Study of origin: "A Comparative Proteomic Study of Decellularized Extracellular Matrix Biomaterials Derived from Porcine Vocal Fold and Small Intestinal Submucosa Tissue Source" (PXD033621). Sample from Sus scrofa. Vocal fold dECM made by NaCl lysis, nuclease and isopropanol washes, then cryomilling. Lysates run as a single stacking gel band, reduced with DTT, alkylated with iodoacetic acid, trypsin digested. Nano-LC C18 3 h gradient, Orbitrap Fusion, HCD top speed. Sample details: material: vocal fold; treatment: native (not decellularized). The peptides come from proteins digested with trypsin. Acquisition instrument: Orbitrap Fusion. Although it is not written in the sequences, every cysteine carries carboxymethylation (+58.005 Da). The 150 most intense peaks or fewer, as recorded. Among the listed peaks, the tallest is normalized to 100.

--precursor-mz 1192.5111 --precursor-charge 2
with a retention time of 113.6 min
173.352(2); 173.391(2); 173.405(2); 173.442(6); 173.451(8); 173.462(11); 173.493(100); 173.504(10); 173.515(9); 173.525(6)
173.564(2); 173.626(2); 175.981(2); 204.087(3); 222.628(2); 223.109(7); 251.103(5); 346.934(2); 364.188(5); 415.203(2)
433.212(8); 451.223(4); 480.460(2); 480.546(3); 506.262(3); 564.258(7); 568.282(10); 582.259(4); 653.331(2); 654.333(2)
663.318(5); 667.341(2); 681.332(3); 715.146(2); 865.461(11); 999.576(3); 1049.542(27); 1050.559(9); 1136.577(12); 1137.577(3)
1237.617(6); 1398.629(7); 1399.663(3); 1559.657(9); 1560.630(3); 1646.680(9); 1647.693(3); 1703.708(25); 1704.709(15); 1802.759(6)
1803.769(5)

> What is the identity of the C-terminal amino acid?
That is lysine (K).

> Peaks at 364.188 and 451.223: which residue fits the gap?
Observed 87.035, residue mass 87.032, matched to serine (S).

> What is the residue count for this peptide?
21 residues.

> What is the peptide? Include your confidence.
SYLSMVGSCCTSPSPTVCFLK, secure, 99%

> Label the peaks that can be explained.
223.109 a2; 251.103 b2; 364.188 b3; 433.212 b4-H2O; 451.223 b4; 564.258 b5-H2O; 568.282 y4; 582.259 b5; 653.331 a6; 663.318 b6-H2O; 667.341 y5; 681.332 b6; 865.461 y7; 1049.542 y9; 1136.577 y10; 1137.577 y10 13C; 1237.617 y11; 1398.629 y12; 1559.657 y13; 1646.680 y14; 1647.693 y14 13C; 1703.708 y15; 1704.709 y15 13C; 1802.759 y16; 1803.769 y16 13C

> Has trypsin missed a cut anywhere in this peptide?
No site was missed.

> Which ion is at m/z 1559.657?
At m/z 1559.657 the ion is y13, which denotes the last 13 residues (CCTSPSPTVCFLK), charge 1+.

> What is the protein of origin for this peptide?
Vitamin D-binding protein (GC, A0A8D0T3D6), residues 193 to 213.

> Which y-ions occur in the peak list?
y4, y5, y7, y9, y10, y11, y12, y13, y14, y15 and y16.